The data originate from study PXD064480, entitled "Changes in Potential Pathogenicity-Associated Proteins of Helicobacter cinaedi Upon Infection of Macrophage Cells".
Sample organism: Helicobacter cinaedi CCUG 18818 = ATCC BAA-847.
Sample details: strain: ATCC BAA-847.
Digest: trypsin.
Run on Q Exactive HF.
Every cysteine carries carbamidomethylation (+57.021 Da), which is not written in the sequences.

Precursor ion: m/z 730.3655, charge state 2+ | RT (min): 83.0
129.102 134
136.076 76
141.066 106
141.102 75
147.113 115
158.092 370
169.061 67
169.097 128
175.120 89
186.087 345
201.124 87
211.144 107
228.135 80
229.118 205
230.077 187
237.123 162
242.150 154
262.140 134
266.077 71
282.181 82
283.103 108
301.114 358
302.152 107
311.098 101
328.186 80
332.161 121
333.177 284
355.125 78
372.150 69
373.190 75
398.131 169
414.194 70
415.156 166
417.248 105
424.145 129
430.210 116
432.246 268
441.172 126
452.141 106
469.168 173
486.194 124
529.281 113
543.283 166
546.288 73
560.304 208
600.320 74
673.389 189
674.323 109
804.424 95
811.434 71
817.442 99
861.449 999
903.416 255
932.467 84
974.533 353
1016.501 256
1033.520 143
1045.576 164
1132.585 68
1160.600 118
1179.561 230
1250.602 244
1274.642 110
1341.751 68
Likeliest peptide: NANDAIGMIQVADK
Assignment confidence: 99%
Molecular formula: C60H102N18O22S
Calculated monoisotopic mass: 1458.7137 Da
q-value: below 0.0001
From protein: Flagellin (flaB, A0AAI8MNV5)
Residues: 67-80
Order taken from the database: N1-A2
Annotation: y1 (147.113) | y2 (262.140) | y3 (333.177) | y4 (432.246) | y5 (560.304) | y6 (673.389) | y7 (804.424) | y8 (861.449) | y9 (974.533) | y10 (1045.576) | y11 (1160.600) | y12 (1274.642) | b2 (186.087) | b4 (415.156) | b5 (486.194) | y1-H2O (129.102) | b2-NH3 (169.061) | b3-NH3 (283.103) | b4-NH3 (398.131) | b5-NH3 (469.168) | a2 (158.092) | QV internal (228.135) | ND internal (230.077) | IQ internal (242.150) | AND internal (301.114) | IGM internal (302.152) | ANDA internal (372.150) | MIQ internal (373.190) | GMIQ internal (430.210)